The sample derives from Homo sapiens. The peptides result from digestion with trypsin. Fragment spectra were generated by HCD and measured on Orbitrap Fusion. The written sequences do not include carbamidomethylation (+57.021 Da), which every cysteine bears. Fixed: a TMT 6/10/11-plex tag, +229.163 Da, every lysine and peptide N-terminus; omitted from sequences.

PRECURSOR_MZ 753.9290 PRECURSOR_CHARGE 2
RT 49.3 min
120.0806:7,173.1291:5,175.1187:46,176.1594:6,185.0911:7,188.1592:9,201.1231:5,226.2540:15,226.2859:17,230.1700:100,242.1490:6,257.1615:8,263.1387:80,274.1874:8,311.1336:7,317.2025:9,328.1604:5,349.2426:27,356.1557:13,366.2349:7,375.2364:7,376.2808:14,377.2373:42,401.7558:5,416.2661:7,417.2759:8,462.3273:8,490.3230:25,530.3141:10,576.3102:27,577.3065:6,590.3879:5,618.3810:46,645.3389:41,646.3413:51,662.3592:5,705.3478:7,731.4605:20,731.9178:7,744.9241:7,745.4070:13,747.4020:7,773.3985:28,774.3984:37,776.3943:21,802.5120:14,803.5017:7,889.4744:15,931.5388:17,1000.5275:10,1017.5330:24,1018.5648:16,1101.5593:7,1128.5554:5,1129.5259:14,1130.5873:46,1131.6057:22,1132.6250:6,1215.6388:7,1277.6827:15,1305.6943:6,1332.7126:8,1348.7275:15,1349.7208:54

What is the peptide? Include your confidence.
FLQLAESNTVR
Confidence: 0.99
Other contenders: none

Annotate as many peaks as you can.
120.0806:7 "immonium F",173.1291:5 "none",175.1187:46 "y1",176.1594:6 "none",185.0911:7 "none",188.1592:9 "none",201.1231:5 "none",226.2540:15 "none",226.2859:17 "none",230.1700:100 "tag ion",242.1490:6 "none",257.1615:8 "y2-NH3",263.1387:80 "none",274.1874:8 "y2",311.1336:7 "none",317.2025:9 "none",328.1604:5 "none",349.2426:27 "a1",356.1557:13 "none",366.2349:7 "none",375.2364:7 "y3",376.2808:14 "none",377.2373:42 "b1",401.7558:5 "none",416.2661:7 "none",417.2759:8 "none",462.3273:8 "a2",490.3230:25 "b2",530.3141:10 "none",576.3102:27 "y5",577.3065:6 "none",590.3879:5 "a3",618.3810:46 "b3",645.3389:41 "none",646.3413:51 "none",662.3592:5 "none",705.3478:7 "y6",731.4605:20 "b4",731.9178:7 "none",744.9241:7 "prec-H2O^2",745.4070:13 "prec-NH3^2",747.4020:7 "none",773.3985:28 "none",774.3984:37 "none",776.3943:21 "y7",802.5120:14 "b5",803.5017:7 "none",889.4744:15 "y8",931.5388:17 "b6",1000.5275:10 "none",1017.5330:24 "y9",1018.5648:16 "b7",1101.5593:7 "none",1128.5554:5 "none",1129.5259:14 "none",1130.5873:46 "none",1131.6057:22 "none",1132.6250:6 "b8",1215.6388:7 "b9-H2O",1277.6827:15 "none",1305.6943:6 "none",1332.7126:8 "b10",1348.7275:15 "none",1349.7208:54 "none"

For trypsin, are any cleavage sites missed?
No.

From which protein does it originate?
AMSH-like protease (STAMBPL1, Q96FJ0), residues 279 to 289.